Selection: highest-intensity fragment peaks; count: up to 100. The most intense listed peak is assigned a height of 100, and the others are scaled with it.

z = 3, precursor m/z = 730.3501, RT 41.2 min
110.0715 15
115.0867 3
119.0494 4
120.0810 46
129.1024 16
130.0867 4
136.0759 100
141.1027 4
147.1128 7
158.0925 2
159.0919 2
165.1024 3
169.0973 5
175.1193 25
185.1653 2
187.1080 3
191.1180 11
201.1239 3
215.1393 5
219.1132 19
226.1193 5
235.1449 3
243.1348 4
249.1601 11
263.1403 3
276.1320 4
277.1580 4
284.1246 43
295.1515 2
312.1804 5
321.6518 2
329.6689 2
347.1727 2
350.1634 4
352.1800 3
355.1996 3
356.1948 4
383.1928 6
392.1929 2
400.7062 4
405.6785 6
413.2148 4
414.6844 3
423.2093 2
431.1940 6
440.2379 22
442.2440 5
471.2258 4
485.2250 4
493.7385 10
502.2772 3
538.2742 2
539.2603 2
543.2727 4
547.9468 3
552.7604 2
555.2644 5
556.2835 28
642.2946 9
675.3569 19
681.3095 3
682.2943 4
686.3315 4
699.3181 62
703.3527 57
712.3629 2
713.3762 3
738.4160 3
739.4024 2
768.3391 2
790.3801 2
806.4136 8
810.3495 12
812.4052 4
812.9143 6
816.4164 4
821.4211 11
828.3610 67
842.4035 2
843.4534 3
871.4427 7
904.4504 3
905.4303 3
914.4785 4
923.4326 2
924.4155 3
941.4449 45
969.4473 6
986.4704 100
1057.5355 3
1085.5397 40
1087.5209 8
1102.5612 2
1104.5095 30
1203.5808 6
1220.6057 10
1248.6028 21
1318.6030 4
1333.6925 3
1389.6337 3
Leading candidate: RDGLNFPADVYLEGSDQHR
Confidence: fair, 65%
Runners-up: RDGLNFPADVYIEGSDQHR - speculative, 30%
Leucine and isoleucine cannot be told apart here.
Neutral mass: 2188.028 Da
Peak labels (best match): 175.1193: y1 | 312.1804: y2 | 440.2379: y3 | 555.2644: y4 | 642.2946: y5 | 321.6518: y5 2+ | 699.3181: y6 | 350.1634: y6 2+ | 828.3610: y7 | 414.6844: y7 2+ | 941.4449: y8 | 471.2258: y8 2+ | 1104.5095: y9 | 552.7604: y9 2+ | 1203.5808: y10 | 1318.6030: y11 | 1389.6337: y12 | 442.2440: b4 | 556.2835: b5 | 703.3527: b6 | 352.1800: b6 2+ | 400.7062: b7 2+ | 871.4427: b8 | 986.4704: b9 | 493.7385: b9 2+ | 1085.5397: b10 | 543.2727: b10 2+ | 1248.6028: b11 | 158.0925: y1-NH3 | 295.1515: y2-NH3 | 423.2093: y3-NH3 | 681.3095: y6-H2O | 682.2943: y6-NH3 | 810.3495: y7-H2O | 405.6785: y7-H2O 2+ | 923.4326: y8-H2O | 924.4155: y8-NH3 | 538.2742: b5-H2O | 539.2603: b5-NH3 | 686.3315: b6-NH3 | 392.1929: b7-NH3 2+ | 969.4473: b9-NH3 | 485.2250: b9-NH3 2+ | 675.3569: a6 | 843.4534: a8 | 1220.6057: a11 | 141.1027: int PA-CO | 169.0973: int PA | 215.1393: int LE-CO | 235.1449: int VY-CO | 243.1348: int LE | 263.1403: int VY | 284.1246: int PAD | 383.1928: int PADV | 431.1940: int FPAD | 110.0715: immonium H | 120.0810: immonium F | 136.0759: immonium Y

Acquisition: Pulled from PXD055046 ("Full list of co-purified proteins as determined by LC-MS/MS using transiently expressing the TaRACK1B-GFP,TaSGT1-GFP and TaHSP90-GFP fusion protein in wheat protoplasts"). Derived from Triticum aestivum. Protoplasts harvested 16 h after transfection, lysed, immunoprecipitated on beads, glycine elution; SDS lysis, overnight trypsin digestion, C18 desalting; nanoLC (Easy nLC) Q Exactive LC-MS/MS, data-dependent acquisition. Recorded for this sample: material: protoplasts; genotype: transient expression of TaSGT1-GFP; treatment: bait TaSGT1-GFP; time: 16 h after transfection; extract: immunoprecipitation eluate. Proteolysis: trypsin. Frag. method: HCD.